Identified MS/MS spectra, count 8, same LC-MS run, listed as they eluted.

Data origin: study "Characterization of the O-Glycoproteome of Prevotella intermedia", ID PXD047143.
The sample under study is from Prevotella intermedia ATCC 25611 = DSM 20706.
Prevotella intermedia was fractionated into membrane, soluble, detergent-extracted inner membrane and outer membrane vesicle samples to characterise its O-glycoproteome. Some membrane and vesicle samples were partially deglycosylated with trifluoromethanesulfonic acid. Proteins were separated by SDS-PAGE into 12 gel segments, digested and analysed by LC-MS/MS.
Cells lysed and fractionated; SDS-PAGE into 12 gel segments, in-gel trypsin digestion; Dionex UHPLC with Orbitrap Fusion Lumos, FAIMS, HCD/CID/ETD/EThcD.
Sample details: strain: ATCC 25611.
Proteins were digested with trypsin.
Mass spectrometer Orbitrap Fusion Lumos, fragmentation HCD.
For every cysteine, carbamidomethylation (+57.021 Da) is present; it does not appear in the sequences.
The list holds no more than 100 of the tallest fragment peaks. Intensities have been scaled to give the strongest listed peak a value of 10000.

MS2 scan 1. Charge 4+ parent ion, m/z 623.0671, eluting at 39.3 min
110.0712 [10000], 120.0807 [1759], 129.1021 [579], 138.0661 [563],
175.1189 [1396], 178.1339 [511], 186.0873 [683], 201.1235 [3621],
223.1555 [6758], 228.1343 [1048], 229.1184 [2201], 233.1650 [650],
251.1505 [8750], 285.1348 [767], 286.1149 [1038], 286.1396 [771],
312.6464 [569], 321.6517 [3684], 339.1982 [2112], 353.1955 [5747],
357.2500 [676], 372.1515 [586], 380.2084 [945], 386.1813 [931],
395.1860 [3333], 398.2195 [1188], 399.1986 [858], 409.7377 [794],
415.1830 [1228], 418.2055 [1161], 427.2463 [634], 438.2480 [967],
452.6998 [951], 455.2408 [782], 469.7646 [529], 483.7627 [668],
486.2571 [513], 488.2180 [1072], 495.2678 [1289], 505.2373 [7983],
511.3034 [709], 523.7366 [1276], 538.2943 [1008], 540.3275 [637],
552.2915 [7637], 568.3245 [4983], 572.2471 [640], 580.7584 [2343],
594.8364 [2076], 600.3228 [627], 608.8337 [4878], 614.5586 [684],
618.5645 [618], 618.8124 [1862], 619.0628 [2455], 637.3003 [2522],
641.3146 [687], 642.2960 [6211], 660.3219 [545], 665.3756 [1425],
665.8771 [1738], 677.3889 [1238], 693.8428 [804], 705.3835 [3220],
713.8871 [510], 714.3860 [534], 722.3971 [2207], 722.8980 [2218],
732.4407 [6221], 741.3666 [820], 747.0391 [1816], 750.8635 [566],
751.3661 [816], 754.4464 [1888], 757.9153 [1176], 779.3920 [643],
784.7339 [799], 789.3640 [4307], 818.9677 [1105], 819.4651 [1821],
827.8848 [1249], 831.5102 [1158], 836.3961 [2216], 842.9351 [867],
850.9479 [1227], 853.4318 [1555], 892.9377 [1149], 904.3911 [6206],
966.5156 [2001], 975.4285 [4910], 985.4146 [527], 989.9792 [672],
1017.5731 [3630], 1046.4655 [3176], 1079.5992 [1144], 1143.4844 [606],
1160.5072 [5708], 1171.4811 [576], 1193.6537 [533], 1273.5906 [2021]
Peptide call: HLFIGHLGNNLLNAADFHSNER, secure
Share of listed intensity explained: 78%
Bonds covered: 20 of 21
Matched peaks:
y1: 175.1189
y3: 418.2055
y4: 505.2373
y5: 642.2960
y5^2: 321.6517
y6: 789.3640
y6^2: 395.1860
y7: 904.3911
y7^2: 452.6998
y8: 975.4285
y8^2: 488.2180
y9: 1046.4655
y9^2: 523.7366
y10: 1160.5072
y10^2: 580.7584
y11: 1273.5906
y11^2: 637.3003
y12^2: 693.8428
y13^2: 750.8635
y15^2: 836.3961
y16^2: 892.9377
y17^3: 641.3146
y18^2: 989.9792
y18^3: 660.3219
y20^3: 747.0391
y21^3: 784.7339
b2: 251.1505
b3: 398.2195
b4: 511.3034
b5: 568.3245
b6: 705.3835
b6^2: 353.1955
b7^2: 409.7377
b8^2: 438.2480
b9^2: 495.2678
b10^2: 552.2915
b11^2: 608.8337
b12^2: 665.3756
b13^2: 722.3971
b14^2: 757.9153
b16^2: 850.9479
y5-18^2: 312.6464
y6-18^2: 386.1813
y10-17: 1143.4844
y10-17^2: 572.2471
y15-17^2: 827.8848
b3-18: 380.2084
b11-17^2: 600.3228
b13-17^2: 713.8871
a2: 223.1555
a5: 540.3275
a6: 677.3889
parent-18^4: 618.5645
parent-17^4: 618.8124
NA internal: 186.0873
NL internal: 228.1343
FH internal: 285.1348
GNN internal: 286.1149
NAAD internal: 372.1515
LGNN internal: 399.1986
FIGH internal: 455.2408
imm(H): 110.0712
imm(F): 120.0807
parent-17^4+i: 619.0628
b12^2+i: 665.8771
b13-17^2+i: 714.3860
b13^2+i: 722.8980
y13^2+i: 751.3661

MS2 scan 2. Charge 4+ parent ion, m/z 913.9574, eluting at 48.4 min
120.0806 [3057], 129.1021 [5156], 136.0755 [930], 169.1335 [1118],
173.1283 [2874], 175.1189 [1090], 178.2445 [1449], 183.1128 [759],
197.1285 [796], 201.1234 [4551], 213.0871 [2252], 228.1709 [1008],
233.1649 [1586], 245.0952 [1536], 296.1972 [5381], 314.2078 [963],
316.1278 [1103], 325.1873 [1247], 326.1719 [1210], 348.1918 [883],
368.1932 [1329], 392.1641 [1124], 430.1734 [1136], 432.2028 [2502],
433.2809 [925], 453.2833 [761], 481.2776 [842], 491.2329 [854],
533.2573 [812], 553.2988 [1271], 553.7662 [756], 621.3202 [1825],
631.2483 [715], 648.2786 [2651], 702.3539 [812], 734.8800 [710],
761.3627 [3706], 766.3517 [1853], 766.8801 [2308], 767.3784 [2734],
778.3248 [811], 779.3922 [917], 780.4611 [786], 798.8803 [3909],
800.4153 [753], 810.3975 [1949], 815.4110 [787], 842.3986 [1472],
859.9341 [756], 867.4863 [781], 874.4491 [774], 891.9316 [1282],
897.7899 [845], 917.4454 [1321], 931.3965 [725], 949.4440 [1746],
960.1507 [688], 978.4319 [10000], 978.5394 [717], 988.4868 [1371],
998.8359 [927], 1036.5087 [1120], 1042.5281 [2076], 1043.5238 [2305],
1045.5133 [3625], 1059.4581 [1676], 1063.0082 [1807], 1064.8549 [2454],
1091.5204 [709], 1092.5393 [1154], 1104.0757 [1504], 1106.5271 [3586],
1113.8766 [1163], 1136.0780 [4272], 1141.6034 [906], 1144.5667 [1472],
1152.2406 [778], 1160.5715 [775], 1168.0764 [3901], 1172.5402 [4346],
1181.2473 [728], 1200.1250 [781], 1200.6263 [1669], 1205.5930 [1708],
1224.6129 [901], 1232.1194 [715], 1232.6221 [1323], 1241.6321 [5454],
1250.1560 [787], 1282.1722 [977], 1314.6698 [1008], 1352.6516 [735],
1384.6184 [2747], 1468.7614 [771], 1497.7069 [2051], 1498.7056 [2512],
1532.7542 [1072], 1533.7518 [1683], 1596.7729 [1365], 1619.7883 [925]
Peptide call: LSLFSNNWEVKPLNIDVSPM[Oxidation]FVKPDTM[Oxidation]SQQR, secure
Share of listed intensity explained: 56%
Bonds covered: 17 of 30
Matched peaks:
y1: 175.1189
y6: 766.3517
y8: 978.4319
y9: 1106.5271
y9^2: 553.7662
y10: 1205.5930
y13^2: 798.8803
y14^2: 842.3986
y15^2: 891.9316
y16^2: 949.4440
y18^2: 1063.0082
y20^2: 1168.0764
y21^2: 1232.1194
y23^3: 897.7899
y27^3: 1064.8549
y28^3: 1113.8766
b2: 201.1234
b3: 314.2078
b9: 1091.5204
b21^2: 1224.6129
y5-17: 648.2786
y6-64: 702.3539
y9-64: 1042.5281
y10-64: 1141.6034
y13-64: 1532.7542
y13-64^2: 766.8801
y14-64: 1619.7883
y14-64^2: 810.3975
y15-64^2: 859.9341
y16-64^2: 917.4454
y20-64^2: 1136.0780
y21-64^2: 1200.1250
b2-18: 183.1128
b3-18: 296.1972
a2: 173.1283
SNN internal: 316.1278
PLN internal: 325.1873
SLF internal: 348.1918
PM[Oxidation]F internal: 392.1641
NWE internal: 430.1734
KPLN internal: 453.2833
PM[Oxidation]FV internal: 491.2329
PLNID internal: 553.2988
imm(F): 120.0806
y13-64^2+i: 767.3784
y9-64+i: 1043.5238
y21-64^2+i: 1200.6263
y21^2+i: 1232.6221
y13-64+i: 1533.7518
Another precursor seems to contribute: YCELVHEQLPDIPVGNILSEPCR [z=3] - y3 432.2028, y6 761.3627, y7 874.4491, b7 931.3965, y8 988.4868, y9 1045.5133, b8 1059.4581, b9 1172.5402, y11 1241.6321, b11 1384.6184, b12 1497.7069

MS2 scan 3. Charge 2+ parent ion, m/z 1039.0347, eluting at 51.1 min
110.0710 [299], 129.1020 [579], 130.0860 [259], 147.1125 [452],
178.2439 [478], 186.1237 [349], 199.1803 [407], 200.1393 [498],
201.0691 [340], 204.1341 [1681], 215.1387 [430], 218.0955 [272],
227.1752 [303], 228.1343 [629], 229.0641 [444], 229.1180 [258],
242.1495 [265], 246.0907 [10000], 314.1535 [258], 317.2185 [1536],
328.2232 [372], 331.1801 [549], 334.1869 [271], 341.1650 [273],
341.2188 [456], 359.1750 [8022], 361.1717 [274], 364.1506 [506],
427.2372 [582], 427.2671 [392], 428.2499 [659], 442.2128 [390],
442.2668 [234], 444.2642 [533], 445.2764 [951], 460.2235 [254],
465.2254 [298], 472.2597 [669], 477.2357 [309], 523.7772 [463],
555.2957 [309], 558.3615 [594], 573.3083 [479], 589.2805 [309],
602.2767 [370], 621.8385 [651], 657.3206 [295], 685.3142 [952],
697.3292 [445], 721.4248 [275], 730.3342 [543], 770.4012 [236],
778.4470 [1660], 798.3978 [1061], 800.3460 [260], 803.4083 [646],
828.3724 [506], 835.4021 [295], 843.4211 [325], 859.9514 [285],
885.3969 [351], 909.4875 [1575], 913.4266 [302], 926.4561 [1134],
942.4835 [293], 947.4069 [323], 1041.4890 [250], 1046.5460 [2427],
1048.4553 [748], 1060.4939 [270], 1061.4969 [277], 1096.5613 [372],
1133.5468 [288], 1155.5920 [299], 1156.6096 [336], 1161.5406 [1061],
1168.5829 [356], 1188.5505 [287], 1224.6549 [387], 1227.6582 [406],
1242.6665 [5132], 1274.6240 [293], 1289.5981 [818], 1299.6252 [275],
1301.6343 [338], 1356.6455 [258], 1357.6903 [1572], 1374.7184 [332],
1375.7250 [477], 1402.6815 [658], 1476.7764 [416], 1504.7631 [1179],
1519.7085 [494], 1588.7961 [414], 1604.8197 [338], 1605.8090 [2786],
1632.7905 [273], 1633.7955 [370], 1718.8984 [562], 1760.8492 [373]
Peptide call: MNLITFDPVHMGYIQLGK, secure
Share of listed intensity explained: 76%
Bonds covered: 15 of 17
Matched peaks:
y1: 147.1125
y2: 204.1341
y3: 317.2185
y4: 445.2764
y5: 558.3615
y6: 721.4248
y7: 778.4470
y8: 909.4875
y9: 1046.5460
y9^2: 523.7772
y11: 1242.6665
y11^2: 621.8385
y12: 1357.6903
y13: 1504.7631
y14: 1605.8090
y14^2: 803.4083
y15: 1718.8984
y15^2: 859.9514
b2: 246.0907
b3: 359.1750
b4: 472.2597
b5: 573.3083
b7: 835.4021
b10: 1168.5829
b11: 1299.6252
b12: 1356.6455
b13: 1519.7085
b14: 1632.7905
b15: 1760.8492
y1-18: 129.1020
y1-17: 130.0860
y2-18: 186.1237
y4-18: 427.2671
y4-17: 428.2499
y14-17: 1588.7961
b2-17: 229.0641
b3-18: 341.1650
b5-18: 555.2957
a2: 218.0955
a3: 331.1801
a4: 444.2642
LI-28 internal: 199.1803
NL-28 internal: 200.1393
IT internal: 215.1387
LI internal: 227.1752
NL internal: 228.1343
IQ internal: 242.1495
LIT internal: 328.2232
PVH internal: 334.1869
NLI internal: 341.2188
TFD internal: 364.1506
NLIT internal: 442.2668
PVHM internal: 465.2254
ITFD internal: 477.2357
PVHMGY internal: 685.3142
imm(H): 110.0710
b14+i: 1633.7955

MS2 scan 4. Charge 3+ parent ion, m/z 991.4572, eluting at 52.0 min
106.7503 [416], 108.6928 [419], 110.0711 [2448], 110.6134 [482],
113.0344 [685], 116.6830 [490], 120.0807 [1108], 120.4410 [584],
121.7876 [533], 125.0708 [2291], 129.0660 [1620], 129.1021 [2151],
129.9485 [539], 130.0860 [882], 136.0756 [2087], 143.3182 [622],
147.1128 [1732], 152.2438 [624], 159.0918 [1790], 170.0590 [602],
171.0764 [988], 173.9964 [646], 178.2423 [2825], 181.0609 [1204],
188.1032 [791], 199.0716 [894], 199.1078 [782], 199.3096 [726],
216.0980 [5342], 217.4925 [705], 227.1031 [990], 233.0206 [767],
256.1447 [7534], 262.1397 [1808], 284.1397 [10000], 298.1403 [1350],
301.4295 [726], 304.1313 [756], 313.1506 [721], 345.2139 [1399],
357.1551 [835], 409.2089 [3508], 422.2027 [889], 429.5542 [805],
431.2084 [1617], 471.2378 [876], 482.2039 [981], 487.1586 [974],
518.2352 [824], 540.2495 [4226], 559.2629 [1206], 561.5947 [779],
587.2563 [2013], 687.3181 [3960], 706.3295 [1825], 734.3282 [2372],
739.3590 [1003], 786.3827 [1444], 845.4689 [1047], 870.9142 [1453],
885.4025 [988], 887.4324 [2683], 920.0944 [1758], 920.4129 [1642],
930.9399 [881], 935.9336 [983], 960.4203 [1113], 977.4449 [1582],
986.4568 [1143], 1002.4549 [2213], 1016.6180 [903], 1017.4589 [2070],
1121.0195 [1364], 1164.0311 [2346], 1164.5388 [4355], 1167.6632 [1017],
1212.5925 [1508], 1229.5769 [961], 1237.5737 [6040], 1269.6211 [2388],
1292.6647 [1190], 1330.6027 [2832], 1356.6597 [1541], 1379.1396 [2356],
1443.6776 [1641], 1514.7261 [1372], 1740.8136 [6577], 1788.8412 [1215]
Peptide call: TNPWFSSQFHPEASSGPIDTVFMFDK, secure
Share of listed intensity explained: 65%
Bonds covered: 18 of 25
Taxon: Prevotella intermedia
Matched peaks:
y1: 147.1128
y2: 262.1397
y3: 409.2089
y4: 540.2495
y5: 687.3181
y6: 786.3827
y7: 887.4324
y8: 1002.4549
y10: 1212.5925
y11: 1269.6211
y12: 1356.6597
y13: 1443.6776
y14: 1514.7261
y16: 1740.8136
y16^2: 870.9142
y21^2: 1164.0311
y22^2: 1237.5737
y23^2: 1330.6027
y24^2: 1379.1396
b2: 216.0980
b3: 313.1506
y1-18: 129.1021
y1-17: 130.0860
y17-17^2: 930.9399
b2-17: 199.0716
b4-17: 482.2039
b17-18^2: 920.4129
b18-17^2: 977.4449
a2: 188.1032
PE-28 internal: 199.1078
PE internal: 227.1031
PW-28 internal: 256.1447
PW internal: 284.1397
PEA internal: 298.1403
PWF internal: 431.2084
imm(H): 110.0711
imm(F): 120.0807
imm(W): 159.0918
y21^2+i: 1164.5388

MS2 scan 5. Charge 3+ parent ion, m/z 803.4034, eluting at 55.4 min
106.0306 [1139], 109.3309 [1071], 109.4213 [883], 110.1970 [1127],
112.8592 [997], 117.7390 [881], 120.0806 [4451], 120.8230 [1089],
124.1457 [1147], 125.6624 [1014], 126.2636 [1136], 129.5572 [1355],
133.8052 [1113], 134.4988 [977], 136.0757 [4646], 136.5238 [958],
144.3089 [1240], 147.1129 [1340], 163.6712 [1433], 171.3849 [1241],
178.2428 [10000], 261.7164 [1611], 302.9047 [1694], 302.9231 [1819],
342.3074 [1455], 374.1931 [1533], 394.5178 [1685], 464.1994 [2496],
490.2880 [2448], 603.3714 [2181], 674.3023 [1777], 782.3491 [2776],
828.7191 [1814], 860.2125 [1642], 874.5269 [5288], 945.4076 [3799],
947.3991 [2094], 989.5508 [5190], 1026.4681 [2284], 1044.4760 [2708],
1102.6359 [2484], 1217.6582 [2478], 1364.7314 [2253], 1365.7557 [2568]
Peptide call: M[Oxidation]KEFETYVFDLDGTLLETLK, secure
Share of listed intensity explained: 46%
Bonds covered: 9 of 19
Matched peaks:
y1: 147.1129
y4: 490.2880
y5: 603.3714
y8: 874.5269
y9: 989.5508
y10: 1102.6359
y11: 1217.6582
y12: 1364.7314
b7: 945.4076
b8: 1044.4760
b7-18^2: 464.1994
b8-18: 1026.4681
imm(F): 120.0806
imm(Y): 136.0757

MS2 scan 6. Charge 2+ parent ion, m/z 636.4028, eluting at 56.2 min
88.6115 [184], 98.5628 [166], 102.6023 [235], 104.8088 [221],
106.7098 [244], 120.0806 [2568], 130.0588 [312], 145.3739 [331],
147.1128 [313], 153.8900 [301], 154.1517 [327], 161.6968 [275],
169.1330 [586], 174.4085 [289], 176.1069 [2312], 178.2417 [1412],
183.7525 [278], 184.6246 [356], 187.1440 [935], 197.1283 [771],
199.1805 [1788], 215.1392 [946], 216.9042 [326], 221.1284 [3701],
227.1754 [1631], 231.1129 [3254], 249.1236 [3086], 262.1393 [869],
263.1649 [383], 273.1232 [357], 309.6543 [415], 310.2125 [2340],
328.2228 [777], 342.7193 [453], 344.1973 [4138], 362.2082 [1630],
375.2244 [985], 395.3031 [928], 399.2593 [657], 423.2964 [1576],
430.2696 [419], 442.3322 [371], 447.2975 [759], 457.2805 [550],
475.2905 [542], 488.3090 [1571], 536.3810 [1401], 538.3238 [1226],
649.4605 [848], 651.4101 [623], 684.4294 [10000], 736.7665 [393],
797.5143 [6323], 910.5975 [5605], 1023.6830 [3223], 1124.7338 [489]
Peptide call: FTIILPVLLDK, secure
Share of listed intensity explained: 82%
Bonds covered: 9 of 10
Matched peaks:
y1: 147.1128
y2: 262.1393
y3: 375.2244
y4: 488.3090
y6: 684.4294
y6^2: 342.7193
y7: 797.5143
y7^2: 399.2593
y8: 910.5975
y9: 1023.6830
y10: 1124.7338
b2: 249.1236
b3: 362.2082
b4: 475.2905
b2-18: 231.1129
b3-18: 344.1973
b4-18: 457.2805
a2: 221.1284
a4: 447.2975
PV-28 internal: 169.1330
TI-28 internal: 187.1440
PV internal: 197.1283
II-28 internal: 199.1805
TI internal: 215.1392
II internal: 227.1754
LPV internal: 310.2125
TII internal: 328.2228
ILPV internal: 423.2964
PVLLD internal: 538.3238
imm(F): 120.0806

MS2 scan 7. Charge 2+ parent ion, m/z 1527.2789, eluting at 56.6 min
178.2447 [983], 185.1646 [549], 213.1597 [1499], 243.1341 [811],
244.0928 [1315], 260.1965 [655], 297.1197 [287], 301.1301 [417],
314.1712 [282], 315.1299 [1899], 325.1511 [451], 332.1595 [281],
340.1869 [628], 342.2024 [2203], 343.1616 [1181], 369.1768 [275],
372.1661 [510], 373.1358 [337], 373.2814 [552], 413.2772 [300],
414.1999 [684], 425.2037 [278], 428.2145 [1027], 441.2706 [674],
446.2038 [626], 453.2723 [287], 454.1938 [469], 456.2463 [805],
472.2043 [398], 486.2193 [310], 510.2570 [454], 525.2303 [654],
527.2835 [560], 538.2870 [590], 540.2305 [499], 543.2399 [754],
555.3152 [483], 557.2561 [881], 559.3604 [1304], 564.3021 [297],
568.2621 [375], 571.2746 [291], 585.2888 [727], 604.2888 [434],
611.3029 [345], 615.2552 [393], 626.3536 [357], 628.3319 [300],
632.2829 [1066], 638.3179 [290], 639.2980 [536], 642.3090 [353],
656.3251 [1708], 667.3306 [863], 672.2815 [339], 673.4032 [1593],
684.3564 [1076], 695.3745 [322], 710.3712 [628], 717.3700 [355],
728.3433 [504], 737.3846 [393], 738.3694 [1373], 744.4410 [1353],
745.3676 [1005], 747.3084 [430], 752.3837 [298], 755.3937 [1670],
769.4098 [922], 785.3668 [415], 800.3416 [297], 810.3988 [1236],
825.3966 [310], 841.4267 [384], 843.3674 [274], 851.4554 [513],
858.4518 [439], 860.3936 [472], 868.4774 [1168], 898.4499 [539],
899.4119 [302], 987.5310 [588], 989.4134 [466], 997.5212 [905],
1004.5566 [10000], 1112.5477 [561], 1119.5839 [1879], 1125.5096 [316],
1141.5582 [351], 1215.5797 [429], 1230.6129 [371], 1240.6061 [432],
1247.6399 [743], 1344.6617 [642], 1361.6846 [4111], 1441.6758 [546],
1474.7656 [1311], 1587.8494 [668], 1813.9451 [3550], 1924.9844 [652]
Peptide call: VLEVNEALEDQPELINQDPYANWILK, secure
Share of listed intensity explained: 73%
Bonds covered: 21 of 25
Taxon: Prevotella intermedia
Matched peaks:
y2: 260.1965
y3: 373.2814
y4: 559.3604
y5: 673.4032
y6: 744.4410
y8: 1004.5566
y9: 1119.5839
y10: 1247.6399
y11: 1361.6846
y12: 1474.7656
y13: 1587.8494
y15: 1813.9451
b2: 213.1597
b3: 342.2024
b4: 441.2706
b5: 555.3152
b6: 684.3564
b7: 755.3937
b8: 868.4774
b9: 997.5212
b10: 1112.5477
b11: 1240.6061
y8-17: 987.5310
y10-17: 1230.6129
y11-17: 1344.6617
y16-17: 1924.9844
b5-17: 538.2870
b6-17: 667.3306
b7-18: 737.3846
b7-17: 738.3694
b8-17: 851.4554
a2: 185.1646
a4: 413.2772
LE internal: 243.1341
NE internal: 244.0928
NEA-18 internal: 297.1197
NW internal: 301.1301
EAL internal: 314.1712
NEA internal: 315.1299
EVN-18 internal: 325.1511
PYA internal: 332.1595
PEL internal: 340.1869
EVN internal: 343.1616
ANW internal: 372.1661
EDQ internal: 373.1358
VNEA internal: 414.1999
NEAL internal: 428.2145
PYAN internal: 446.2038
PELI internal: 453.2723
LEVN internal: 456.2463
EVNE internal: 472.2043
LEDQ internal: 486.2193
PYANW internal: 632.2829
PELINQ internal: 695.3745
PYANWI internal: 745.3676

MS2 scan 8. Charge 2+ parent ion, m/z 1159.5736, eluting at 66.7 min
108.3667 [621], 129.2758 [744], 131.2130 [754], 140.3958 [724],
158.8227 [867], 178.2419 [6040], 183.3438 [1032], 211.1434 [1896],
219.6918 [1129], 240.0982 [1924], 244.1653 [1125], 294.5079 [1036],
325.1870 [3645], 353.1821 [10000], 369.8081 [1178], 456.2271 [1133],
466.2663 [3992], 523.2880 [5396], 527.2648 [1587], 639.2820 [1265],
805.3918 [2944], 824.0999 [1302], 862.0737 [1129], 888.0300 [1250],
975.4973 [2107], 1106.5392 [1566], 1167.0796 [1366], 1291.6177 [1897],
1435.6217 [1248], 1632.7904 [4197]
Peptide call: [Gln->pyro-Glu]-QQILGYPLMNAMGITAEEIDK, probable
Share of listed intensity explained: 65%
Bonds covered: 9 of 20
Matched peaks:
y7: 805.3918
y9: 975.4973
y10: 1106.5392
y12: 1291.6177
y15: 1632.7904
b2: 240.0982
b3: 353.1821
b4: 466.2663
b5: 523.2880
a3: 325.1870
PL internal: 211.1434
PLMN internal: 456.2271
PLMNA internal: 527.2648